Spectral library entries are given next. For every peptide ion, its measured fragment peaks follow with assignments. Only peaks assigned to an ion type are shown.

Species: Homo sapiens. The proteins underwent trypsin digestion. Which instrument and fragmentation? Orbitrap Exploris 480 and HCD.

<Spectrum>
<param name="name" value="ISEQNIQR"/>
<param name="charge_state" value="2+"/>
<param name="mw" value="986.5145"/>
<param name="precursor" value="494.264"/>
<productMz>173.1287 175.1192 201.1236 303.1777 312.1549 416.2616 530.3054 641.3372 658.3636 787.4049 856.4285 874.4372</productMz>
<abundance>19 28 25 22 13 10 24 11 34 45 14 100</abundance>
<ion>"a2" "y1" "b2" "y2" "b3-H2O" "y3" "y4" "y5-NH3" "y5" "y6" "y7-H2O" "y7"</ion>
</Spectrum>
How sure: 0.99

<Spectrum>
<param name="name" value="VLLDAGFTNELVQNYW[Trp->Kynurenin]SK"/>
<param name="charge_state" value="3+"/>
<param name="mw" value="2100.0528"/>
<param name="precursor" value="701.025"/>
<productMz>120.0808 129.1023 130.0863 136.0757 147.1129 185.1649 199.1805 201.1233 213.1599 216.0979 226.0824 227.1755 228.1344 229.1182 234.1449 243.1090 244.0930 300.1555 326.2445 342.2023 345.1408 357.1767 391.1612 406.1902 415.1953 424.2194 441.2708 464.7293 492.2089 512.3078 569.3287 587.2829 684.2978 716.3980 799.4372 811.3740 812.3569 817.4445 829.3839 911.4229 928.4525 931.4877 1041.5365 1043.5063 1060.5308 1170.5804 1171.5789 1173.6139</productMz>
<abundance>28 9 8 14 13 96 7 5 72 9 7 7 9 6 32 6 18 6 7 5 11 8 5 9 7 16 8 9 5 6 8 24 5 11 7 11 31 8 100 8 86 11 29 5 56 8 8 11</abundance>
<ion>"immonium F" "y1-H2O" "y1-NH3" "immonium Y" "y1" "a2" "internal LL-CO" "internal LD-CO" "b2" "internal TN" "internal NE-H2O" "internal LL" "internal VQ" "internal LD" "y2" "internal QN" "internal NE" "internal LDA" "b3" "internal LLD" "internal TNE" "internal NEL" "internal DAGF" "y6-H2O^2" "y6^2" "y3" "b4" "y7^2" "internal FTNE" "b5" "b6" "y4" "y5-NH3" "b7" "b8-H2O" "y6-H2O" "y6-NH3" "b8" "y6" "y7-NH3" "y7" "b9" "y8" "b10-NH3" "b10" "y9" "y9 iso1" "b11"</ion>
</Spectrum>
How sure: 0.90

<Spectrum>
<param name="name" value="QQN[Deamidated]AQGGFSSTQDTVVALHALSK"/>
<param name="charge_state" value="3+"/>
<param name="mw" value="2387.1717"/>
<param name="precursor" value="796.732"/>
<productMz>120.0807 129.1023 130.0861 147.1126 187.0714 201.1233 212.1033 230.1136 234.1447 240.0976 244.0930 257.1241 327.1302 345.1410 347.2291 354.1410 355.1246 370.2263 418.2658 425.1781 426.1613 443.1881 553.2364 554.2204 555.3251 571.2471 611.2427 668.2664 668.4086 735.4013 739.4448 778.9182 790.7272 814.3486 832.3586 838.5142 852.4515 880.9631 900.4685 909.4727 937.5812 964.9905 973.5009 1038.6313 1066.5380 1089.4623 1153.6572</productMz>
<abundance>43 19 10 20 9 10 9 8 22 25 7 23 9 10 11 10 79 11 24 16 37 20 14 13 36 9 15 9 35 24 53 16 76 12 10 82 16 24 10 100 25 24 23 26 26 13 47</abundance>
<ion>"immonium F" "y1-H2O" "y1-NH3" "y1" "internal N[Deamidated]A" "y4-NH3^2" "internal TQ-H2O" "internal TQ" "y2" "b2-NH3" "internal QN[Deamidated]" "b2" "internal TQD-H2O" "internal TQD" "y3" "b3-H2O" "b3-NH3" "y7^2" "y4" "b4-H2O" "b4-NH3" "b4" "b5-H2O" "b5-NH3" "y5" "b5" "b6-NH3" "b7-NH3" "y6" "y14^2" "y7" "y15^2" "precursor-H2O^3" "b8-H2O" "b8" "y8" "y16^2" "y17^2" "y18-H2O^2" "y18^2" "y9" "y19-NH3^2" "y19^2" "y10" "y21^2" "b11-H2O" "y11"</ion>
</Spectrum>
How sure: 0.95

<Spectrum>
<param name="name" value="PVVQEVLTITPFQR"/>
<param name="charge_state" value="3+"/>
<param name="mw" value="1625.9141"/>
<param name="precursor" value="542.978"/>
<productMz>120.0809 169.1335 175.1190 187.1442 197.1285 215.1391 228.1342 258.1081 274.1530 286.1517 296.1968 303.1772 316.1866 324.6767 357.1768 373.1875 422.7368 424.2552 450.2464 456.2452 470.2613 525.3032 530.2731 535.2869 536.2710 536.9755 547.2987 553.2981 624.3723 630.3363 631.3173 634.3607 648.3463 652.3666 737.4550 761.4298 765.4501 844.4691 848.4879 862.4775 866.4982 957.5533 961.5712 975.5610</productMz>
<abundance>5 15 6 15 19 13 4 2 26 2 9 3 3 7 9 2 2 11 12 5 3 4 4 2 3 4 100 41 2 2 2 2 62 40 3 22 16 3 28 30 12 4 2 8</abundance>
<ion>"immonium F" "a2" "y1" "internal LT-CO" "b2" "internal LT" "internal VQ" "internal QE" "y4^2" "y2-NH3" "b3" "y2" "internal TIT" "y5^2" "internal VQE" "internal PFQ" "y7-H2O^2" "b4" "y3" "internal VVQE" "internal QEVL" "a5" "y4-NH3" "b5-H2O" "b5-NH3" "precursor-H2O^3" "y4" "b5" "a6" "y5-H2O" "y5-NH3" "b6-H2O" "y5" "b6" "a7" "y6" "b7" "y7-H2O" "b8-H2O" "y7" "b8" "y8-H2O" "b9-H2O" "y8"</ion>
</Spectrum>
How sure: 0.99

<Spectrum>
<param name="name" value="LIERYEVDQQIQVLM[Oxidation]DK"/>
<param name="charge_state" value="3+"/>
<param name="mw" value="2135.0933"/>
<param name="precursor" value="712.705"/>
<productMz>129.1022 130.0862 136.0757 147.1128 199.1805 522.2592 621.3276 637.8220 732.3565 749.3853 804.4263 862.4700 903.4920 1018.5206 1146.5807</productMz>
<abundance>100 43 38 67 57 39 34 45 28 76 35 54 54 70 36</abundance>
<ion>"y1-H2O" "y1-NH3" "immonium Y" "y1" "a2" "y4" "y5" "b10^2" "y6-NH3" "y6" "b6" "y7" "b7" "b8" "b9"</ion>
</Spectrum>
How sure: 0.99